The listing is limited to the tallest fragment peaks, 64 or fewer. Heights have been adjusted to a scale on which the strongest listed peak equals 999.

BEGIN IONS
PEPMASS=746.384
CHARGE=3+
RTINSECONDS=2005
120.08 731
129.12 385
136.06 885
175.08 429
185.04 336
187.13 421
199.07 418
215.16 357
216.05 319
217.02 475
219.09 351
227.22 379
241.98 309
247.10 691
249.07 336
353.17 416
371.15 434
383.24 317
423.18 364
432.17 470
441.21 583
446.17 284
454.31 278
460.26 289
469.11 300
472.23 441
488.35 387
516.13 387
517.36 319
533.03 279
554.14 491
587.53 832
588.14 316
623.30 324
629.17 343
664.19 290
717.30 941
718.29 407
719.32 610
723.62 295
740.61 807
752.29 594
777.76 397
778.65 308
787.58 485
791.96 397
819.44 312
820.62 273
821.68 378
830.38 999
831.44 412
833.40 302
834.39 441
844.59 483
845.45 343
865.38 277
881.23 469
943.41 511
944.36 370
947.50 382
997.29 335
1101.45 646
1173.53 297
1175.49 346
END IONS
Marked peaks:
imm. Y: 136.06
y1: 175.08
y3: 441.21
b5-H2O: 533.03
y4: 554.14
b6: 664.19
y5: 717.30
y5 isotope: 718.29
y12(2+): 723.62
p-H2O(3+): 740.61
y13(2+): 787.58
y6: 830.38
y6 isotope: 831.44
y7: 943.41
y7 isotope: 944.36
y9: 1101.45
Rank 1: QSATYIQALC(+57.02)SALLYLHER
Confidence in the match: 99%
Molecular formula: C99H157N27O30S
Calculated monoisotopic mass: 2236.1310 Da
Matched intensity: 32%
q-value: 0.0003
Order taken from the database: Q1-I6, A8-C10, S11-A12, H17-E18

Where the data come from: Organisms in this study: Drosophila melanogaster and Homo sapiens. Proteins were digested with trypsin. Instrument used: Orbitrap Fusion. Fragment tolerance: 0.5 m/z.